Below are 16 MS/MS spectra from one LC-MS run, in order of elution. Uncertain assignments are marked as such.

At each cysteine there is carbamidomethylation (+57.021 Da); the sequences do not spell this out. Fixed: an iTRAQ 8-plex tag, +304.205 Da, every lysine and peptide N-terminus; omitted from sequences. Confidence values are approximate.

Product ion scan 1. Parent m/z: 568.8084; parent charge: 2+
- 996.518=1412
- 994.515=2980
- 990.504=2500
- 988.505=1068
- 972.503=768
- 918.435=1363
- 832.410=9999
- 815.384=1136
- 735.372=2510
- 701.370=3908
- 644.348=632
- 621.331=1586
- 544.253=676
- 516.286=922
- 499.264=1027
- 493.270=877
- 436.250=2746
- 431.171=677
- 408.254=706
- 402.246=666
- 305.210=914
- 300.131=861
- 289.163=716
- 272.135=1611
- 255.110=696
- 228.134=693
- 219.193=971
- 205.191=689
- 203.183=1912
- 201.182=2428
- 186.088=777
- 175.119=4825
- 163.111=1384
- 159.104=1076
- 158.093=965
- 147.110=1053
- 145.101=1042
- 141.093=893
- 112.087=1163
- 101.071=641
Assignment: MGQNLNR [0.99]
Error: -4.6 ppm; Share of listed intensity explained: 43%; Bonds covered: 6 of 6; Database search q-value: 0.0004; Protein: Scaffold protein ILK (ILK, A0A8C2RIQ7)
Fragment annotation:
175.119	y1
701.370	y6
436.250	b1
735.372	b4
272.135	y2-NH3
621.331	b3
112.087	R-NH3 immonium
499.264	y4-NH3
158.093	y1-NH3
516.286	y4
305.210	intact tag
493.270	b2
300.131	GQN internal
289.163	y2
408.254	a1
402.246	y3
101.071	Q immonium
644.348	y5

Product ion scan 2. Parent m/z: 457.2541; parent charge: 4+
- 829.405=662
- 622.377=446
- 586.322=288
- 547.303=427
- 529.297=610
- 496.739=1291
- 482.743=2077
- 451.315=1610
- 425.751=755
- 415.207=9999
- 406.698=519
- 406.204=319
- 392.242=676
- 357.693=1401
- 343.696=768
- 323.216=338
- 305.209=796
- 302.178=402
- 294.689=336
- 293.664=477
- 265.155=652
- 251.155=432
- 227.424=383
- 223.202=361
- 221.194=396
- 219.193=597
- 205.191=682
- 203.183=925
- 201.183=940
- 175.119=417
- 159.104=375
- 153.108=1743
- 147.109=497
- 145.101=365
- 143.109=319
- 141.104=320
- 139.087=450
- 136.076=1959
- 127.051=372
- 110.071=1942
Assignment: SHGQDYLVGNK [0.99]
Error: -3.9 ppm; Share of listed intensity explained: 62%; Bonds covered: 8 of 10; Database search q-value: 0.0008
Fragment annotation:
415.207	b5++
136.076	Y immonium
110.071	H immonium
451.315	y1
357.693	b4++
496.739	b6++
305.209	intact tag
392.242	b1
829.405	b5
265.155	b2++
529.297	b2
406.698	b5-NH3++
293.664	b3++
622.377	y3
406.204	b5-H2O++
586.322	b3

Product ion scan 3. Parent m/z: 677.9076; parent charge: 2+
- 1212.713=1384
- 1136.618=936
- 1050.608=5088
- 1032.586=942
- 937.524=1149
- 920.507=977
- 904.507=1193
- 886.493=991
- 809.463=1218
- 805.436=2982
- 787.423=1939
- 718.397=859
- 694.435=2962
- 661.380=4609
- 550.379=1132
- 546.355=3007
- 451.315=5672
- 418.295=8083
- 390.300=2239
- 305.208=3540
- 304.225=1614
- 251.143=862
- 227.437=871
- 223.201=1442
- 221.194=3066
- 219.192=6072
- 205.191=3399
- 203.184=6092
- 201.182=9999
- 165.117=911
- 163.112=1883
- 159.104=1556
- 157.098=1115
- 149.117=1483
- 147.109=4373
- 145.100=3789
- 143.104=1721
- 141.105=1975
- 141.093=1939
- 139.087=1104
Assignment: LQDGSVK [0.99]
Error: -5.2 ppm; Share of listed intensity explained: 37%; Bonds covered: 6 of 6; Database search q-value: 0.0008; Protein: Protein-L-isoaspartate O-methyltransferase (PCMT1, A0A452G457)
Fragment annotation:
418.295	b1
451.315	y1
661.380	b3
546.355	b2
805.436	b5
694.435	y4
390.300	a1
787.423	b5-H2O
809.463	y5
904.507	b6
937.524	y6
550.379	y2
886.493	b6-H2O
920.507	y6-NH3
718.397	b4

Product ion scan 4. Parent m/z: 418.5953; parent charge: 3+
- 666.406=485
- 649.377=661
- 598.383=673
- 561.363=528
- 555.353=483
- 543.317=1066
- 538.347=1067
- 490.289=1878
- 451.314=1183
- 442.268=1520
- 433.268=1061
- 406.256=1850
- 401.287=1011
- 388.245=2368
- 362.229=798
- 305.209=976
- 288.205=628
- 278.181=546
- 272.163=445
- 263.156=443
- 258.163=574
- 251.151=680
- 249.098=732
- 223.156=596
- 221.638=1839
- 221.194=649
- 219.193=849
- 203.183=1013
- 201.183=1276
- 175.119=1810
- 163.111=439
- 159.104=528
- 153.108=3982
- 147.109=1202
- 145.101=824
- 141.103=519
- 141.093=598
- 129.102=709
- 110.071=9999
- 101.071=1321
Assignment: HLRPGTLR [0.95]
Error: -2.4 ppm; Share of listed intensity explained: 42%; Bonds covered: 6 of 7; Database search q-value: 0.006
Fragment annotation:
110.071	H immonium
221.638	b1++
175.119	y1
442.268	b1
543.317	y5
433.268	b5++
305.209	intact tag
288.205	y2
278.181	b2++
555.353	b2
272.163	y5++
263.156	y5-H2O++

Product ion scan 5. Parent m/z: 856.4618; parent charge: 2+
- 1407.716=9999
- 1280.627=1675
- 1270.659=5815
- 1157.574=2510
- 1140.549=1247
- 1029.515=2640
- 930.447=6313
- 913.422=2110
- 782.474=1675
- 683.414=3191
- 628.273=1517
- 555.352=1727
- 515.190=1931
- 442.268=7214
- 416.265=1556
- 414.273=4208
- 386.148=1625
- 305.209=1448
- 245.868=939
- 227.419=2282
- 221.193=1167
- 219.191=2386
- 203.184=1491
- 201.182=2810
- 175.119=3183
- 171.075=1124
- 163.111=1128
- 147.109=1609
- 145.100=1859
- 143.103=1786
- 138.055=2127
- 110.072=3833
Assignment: HLQVPCQELQR [0.99]
Error: -3.0 ppm; Share of listed intensity explained: 59%; Bonds covered: 6 of 10; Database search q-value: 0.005
Fragment annotation:
442.268	b1
930.447	y7
1270.659	y10
414.273	a1
110.072	H immonium
683.414	b3
175.119	y1
1029.515	y8
1157.574	y9
913.422	y7-NH3
515.190	PCQE internal
555.352	b2
386.148	PCQ internal
416.265	y3
628.273	PCQEL internal
1140.549	y9-NH3

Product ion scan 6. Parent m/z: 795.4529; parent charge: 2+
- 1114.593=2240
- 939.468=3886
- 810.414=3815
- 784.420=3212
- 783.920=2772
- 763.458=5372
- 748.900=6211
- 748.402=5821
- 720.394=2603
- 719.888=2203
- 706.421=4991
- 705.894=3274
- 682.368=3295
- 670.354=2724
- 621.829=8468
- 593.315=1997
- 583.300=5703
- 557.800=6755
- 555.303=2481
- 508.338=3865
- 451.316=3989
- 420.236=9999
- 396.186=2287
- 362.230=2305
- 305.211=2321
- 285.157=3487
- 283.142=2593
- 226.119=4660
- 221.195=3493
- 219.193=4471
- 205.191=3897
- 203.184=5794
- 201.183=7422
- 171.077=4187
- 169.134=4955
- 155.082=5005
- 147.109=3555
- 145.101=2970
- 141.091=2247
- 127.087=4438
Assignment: DYVQEVTK [0.98]
Error: -0.6 ppm; Share of listed intensity explained: 19%; Bonds covered: 5 of 7; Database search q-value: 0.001
Fragment annotation:
420.236	b1
583.300	b2
451.316	y1
939.468	b5
682.368	b3
555.303	a2
305.211	intact tag

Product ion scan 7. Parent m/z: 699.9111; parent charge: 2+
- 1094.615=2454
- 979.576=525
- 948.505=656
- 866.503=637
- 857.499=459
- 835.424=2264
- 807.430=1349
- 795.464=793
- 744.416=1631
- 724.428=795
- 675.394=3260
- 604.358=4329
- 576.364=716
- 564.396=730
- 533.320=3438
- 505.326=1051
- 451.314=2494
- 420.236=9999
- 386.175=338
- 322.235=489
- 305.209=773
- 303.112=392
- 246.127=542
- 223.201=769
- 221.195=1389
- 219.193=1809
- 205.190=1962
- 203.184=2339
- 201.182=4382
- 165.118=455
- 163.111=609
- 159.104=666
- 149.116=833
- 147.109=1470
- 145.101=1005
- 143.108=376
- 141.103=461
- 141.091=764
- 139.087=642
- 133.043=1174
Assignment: DLAACIK [0.99]
Error: -6.1 ppm; Share of listed intensity explained: 58%; Bonds covered: 6 of 6; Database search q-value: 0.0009
Fragment annotation:
420.236	b1
604.358	b3
533.320	b2
675.394	b4
451.314	y1
835.424	b5
807.430	a5
133.043	C(cam) immonium
505.326	a2
724.428	y3
795.464	y4
305.209	intact tag
564.396	y2
576.364	a3
948.505	b6
866.503	y5
979.576	y6
303.112	AAC internal

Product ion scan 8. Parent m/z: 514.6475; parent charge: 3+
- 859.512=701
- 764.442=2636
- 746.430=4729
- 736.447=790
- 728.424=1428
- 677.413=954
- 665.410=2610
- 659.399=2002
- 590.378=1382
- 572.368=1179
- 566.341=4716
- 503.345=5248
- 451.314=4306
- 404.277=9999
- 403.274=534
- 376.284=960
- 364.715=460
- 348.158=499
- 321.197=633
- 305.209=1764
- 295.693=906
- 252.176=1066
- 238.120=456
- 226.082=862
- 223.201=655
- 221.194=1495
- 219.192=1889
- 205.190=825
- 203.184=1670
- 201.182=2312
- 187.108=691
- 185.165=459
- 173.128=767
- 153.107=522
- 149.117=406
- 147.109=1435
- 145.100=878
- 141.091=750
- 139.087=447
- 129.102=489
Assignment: VVSSSIVDK [0.99]
Error: -5.1 ppm; Share of listed intensity explained: 67%; Bonds covered: 8 of 8; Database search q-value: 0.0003; Protein: Proteasome 26S subunit, ATPase 6 (PSMC6, A0A8C2PIN2)
Fragment annotation:
404.277	b1
503.345	b2
746.430	b5-H2O
566.341	y2
451.314	y1
764.442	b5
665.410	y3
659.399	b4-H2O
305.209	intact tag
590.378	b3
572.368	b3-H2O
376.284	a1
677.413	b4
736.447	a5
859.512	b6-H2O
187.108	VS internal

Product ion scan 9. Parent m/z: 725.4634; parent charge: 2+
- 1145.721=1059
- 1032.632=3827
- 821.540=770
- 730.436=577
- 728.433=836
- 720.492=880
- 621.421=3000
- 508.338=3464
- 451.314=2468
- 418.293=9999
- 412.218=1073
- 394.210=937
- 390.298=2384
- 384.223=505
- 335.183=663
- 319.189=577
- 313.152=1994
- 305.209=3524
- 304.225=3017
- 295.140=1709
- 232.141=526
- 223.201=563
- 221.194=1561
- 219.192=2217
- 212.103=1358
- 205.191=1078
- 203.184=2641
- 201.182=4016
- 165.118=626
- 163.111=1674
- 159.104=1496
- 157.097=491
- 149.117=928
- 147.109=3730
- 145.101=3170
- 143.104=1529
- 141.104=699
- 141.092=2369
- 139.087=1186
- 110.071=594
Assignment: LPNTVLGK [0.99]
Error: -3.7 ppm; Share of listed intensity explained: 47%; Bonds covered: 6 of 7; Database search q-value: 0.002
Fragment annotation:
418.293	b1
1032.632	y7
305.209	intact tag
508.338	y2
621.421	y3
451.314	y1
390.298	a1
313.152	PNT internal
295.140	PNT-H2O internal
412.218	PNTV internal
720.492	y4
821.540	y5
730.436	b4

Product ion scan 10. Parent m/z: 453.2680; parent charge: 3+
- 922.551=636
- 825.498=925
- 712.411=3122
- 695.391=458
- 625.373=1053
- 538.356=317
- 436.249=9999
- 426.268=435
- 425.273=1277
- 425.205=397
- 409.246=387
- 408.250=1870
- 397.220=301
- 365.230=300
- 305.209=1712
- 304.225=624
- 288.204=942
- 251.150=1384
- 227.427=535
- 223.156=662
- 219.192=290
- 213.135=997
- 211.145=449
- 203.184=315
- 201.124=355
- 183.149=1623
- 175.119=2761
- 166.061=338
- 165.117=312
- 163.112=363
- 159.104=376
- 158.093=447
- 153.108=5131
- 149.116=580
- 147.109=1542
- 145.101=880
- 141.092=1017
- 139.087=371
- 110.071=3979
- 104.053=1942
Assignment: MPLSSIHLR [0.99]
Error: -2.4 ppm; Share of listed intensity explained: 62%; Bonds covered: 8 of 8; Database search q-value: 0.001
Fragment annotation:
436.249	b1
110.071	H immonium
712.411	y6
175.119	y1
104.053	M immonium
183.149	PL-CO internal
251.150	IH internal
625.373	y5
213.135	y3++
288.204	y2
825.498	y7
223.156	IH-CO internal
922.551	y8
695.391	y6-NH3
211.145	PL internal
158.093	y1-NH3
201.124	LS internal
538.356	y4

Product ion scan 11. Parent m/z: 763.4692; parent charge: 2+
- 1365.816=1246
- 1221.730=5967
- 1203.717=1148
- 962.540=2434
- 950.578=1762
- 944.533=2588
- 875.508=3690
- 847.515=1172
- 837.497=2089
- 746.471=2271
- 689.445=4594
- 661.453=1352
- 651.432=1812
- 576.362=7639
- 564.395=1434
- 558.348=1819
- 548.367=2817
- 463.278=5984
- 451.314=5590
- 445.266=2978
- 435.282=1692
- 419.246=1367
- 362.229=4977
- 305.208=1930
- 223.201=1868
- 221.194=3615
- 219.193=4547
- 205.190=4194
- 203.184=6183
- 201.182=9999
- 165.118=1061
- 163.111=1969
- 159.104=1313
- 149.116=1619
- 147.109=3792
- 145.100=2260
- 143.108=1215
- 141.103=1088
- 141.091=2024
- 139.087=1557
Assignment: GTLLGESLK [0.99]
Error: -6.4 ppm; Share of listed intensity explained: 52%; Bonds covered: 8 of 8; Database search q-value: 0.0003
Fragment annotation:
576.362	b3
463.278	b2
451.314	y1
362.229	b1
689.445	b4
875.508	b6
445.266	b2-H2O
548.367	a3
944.533	b7-H2O
962.540	b7
746.471	b5
837.497	y5
305.208	intact tag
558.348	b3-H2O
651.432	y3
950.578	y6
435.282	a2
564.395	y2
419.246	y5++
661.453	a4
847.515	a6

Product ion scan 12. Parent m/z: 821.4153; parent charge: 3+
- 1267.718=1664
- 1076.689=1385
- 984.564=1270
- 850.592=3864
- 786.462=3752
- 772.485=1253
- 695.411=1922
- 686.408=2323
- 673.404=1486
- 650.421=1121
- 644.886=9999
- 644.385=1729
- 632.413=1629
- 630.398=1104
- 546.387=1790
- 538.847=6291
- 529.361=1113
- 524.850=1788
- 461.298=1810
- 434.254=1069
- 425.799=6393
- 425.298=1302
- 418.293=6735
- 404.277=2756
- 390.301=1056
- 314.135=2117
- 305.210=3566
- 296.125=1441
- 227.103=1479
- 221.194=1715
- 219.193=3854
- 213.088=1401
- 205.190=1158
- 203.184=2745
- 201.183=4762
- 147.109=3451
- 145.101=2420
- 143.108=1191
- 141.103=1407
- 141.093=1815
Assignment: VPFSPGPAPPPHMGELDQER [0.60]
Fragment annotation:
404.277	b1
630.398	b3-H2O

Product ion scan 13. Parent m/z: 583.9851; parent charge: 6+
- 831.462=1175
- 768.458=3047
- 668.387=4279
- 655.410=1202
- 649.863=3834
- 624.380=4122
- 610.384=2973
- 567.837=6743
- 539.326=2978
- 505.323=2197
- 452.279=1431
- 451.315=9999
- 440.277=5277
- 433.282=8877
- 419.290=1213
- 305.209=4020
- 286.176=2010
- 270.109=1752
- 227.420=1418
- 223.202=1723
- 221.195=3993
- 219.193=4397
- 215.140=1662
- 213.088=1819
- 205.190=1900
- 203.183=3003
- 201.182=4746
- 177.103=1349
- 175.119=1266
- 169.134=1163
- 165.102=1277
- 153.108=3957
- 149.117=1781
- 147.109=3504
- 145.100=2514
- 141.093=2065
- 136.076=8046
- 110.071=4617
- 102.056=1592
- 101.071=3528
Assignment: QKPDGIFQEDGPVIHQEM[Oxidation]IGGFK [0.90]
Error: -2.2 ppm; Share of listed intensity explained: 38%; Bonds covered: 6 of 22; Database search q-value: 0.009
Fragment annotation:
451.315	y1
433.282	b2++
567.837	b5++
110.071	H immonium
624.380	b6++
305.209	intact tag
101.071	Q immonium
539.326	b4++
270.109	PDG internal
102.056	E immonium
655.410	y3

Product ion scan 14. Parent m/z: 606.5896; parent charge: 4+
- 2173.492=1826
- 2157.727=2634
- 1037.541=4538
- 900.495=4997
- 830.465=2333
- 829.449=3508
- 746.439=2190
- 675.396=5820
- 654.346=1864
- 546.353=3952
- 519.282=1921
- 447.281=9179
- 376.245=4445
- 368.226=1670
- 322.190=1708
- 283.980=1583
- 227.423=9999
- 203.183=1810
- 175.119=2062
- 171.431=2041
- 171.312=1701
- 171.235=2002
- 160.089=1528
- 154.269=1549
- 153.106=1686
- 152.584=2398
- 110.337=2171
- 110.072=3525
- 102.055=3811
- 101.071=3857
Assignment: AAVEALQSQALHATSQQPLR [0.90]
Error: +2.4 ppm; Share of listed intensity explained: 61%; Bonds covered: 9 of 19; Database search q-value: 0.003
Fragment annotation:
447.281	b2
675.396	b4
900.495	y8
1037.541	y9
376.245	b1
546.353	b3
101.071	Q immonium
102.055	E immonium
110.072	H immonium
829.449	y7
830.465	y15-H2O++
746.439	b5
175.119	y1
519.282	y9++
368.226	y3-NH3

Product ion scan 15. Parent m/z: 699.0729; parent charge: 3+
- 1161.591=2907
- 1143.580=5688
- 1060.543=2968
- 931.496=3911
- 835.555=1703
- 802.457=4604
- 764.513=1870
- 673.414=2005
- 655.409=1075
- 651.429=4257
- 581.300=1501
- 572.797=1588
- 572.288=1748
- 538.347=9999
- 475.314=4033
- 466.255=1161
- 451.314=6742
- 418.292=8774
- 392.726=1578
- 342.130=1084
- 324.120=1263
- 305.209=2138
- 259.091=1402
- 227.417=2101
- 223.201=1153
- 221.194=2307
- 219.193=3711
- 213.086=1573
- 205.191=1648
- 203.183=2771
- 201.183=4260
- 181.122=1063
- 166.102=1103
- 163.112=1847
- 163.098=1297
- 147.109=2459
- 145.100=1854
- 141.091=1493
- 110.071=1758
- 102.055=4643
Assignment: LGPTEEETVALLSK [0.99]
Error: -3.1 ppm; Share of listed intensity explained: 62%; Bonds covered: 12 of 13; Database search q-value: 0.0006
Fragment annotation:
538.347	y2
418.292	b1
451.314	y1
1143.580	b8-H2O
102.055	E immonium
802.457	b5
651.429	y3
475.314	b2
931.496	b6
1060.543	b7
1161.591	b8
305.209	intact tag
673.414	b4
764.513	y4
835.555	y5
259.091	EE internal
655.409	b4-H2O

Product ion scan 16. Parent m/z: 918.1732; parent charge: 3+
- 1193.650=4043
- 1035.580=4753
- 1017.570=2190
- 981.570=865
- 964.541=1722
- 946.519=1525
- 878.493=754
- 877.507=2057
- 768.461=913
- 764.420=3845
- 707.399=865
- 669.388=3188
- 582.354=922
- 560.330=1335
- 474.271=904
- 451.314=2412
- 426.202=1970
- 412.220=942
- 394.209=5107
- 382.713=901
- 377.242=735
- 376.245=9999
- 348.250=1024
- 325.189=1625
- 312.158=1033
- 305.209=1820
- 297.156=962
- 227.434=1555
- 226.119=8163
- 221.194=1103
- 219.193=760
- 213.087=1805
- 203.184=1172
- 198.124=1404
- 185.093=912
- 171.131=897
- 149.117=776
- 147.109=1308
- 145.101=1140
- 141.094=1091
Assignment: APSFGISAPQVSIPDVNVSMK [0.99]
Error: -4.1 ppm; Share of listed intensity explained: 72%; Bonds covered: 13 of 20; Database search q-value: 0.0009; Protein: AHNAK nucleoprotein (AHNAK, A0A452EQJ4)
Fragment annotation:
376.245	b1
226.119	PQ internal
1035.580	b8
1193.650	y8
764.420	b5
669.388	y3
451.314	y1
1017.570	b8-H2O
877.507	b6
305.209	intact tag
213.087	PD internal
964.541	b7
946.519	b7-H2O
198.124	PQ-CO internal
560.330	b3
348.250	a1
297.156	APQ internal
412.220	PQVS internal
582.354	y2
768.461	y4
185.093	PS internal
707.399	b4
981.570	y6

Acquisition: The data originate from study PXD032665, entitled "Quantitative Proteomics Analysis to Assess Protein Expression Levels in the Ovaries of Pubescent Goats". Species: Capra hircus. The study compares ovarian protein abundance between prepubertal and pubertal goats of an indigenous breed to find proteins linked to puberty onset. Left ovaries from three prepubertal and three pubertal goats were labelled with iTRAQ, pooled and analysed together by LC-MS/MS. Experimental condition: strain: Anhui white goat; material: ovary; itraq mix: prepubertal and pubertal ovaries. Proteolytic enzyme: trypsin. The spectra were recorded on Q Exactive HF.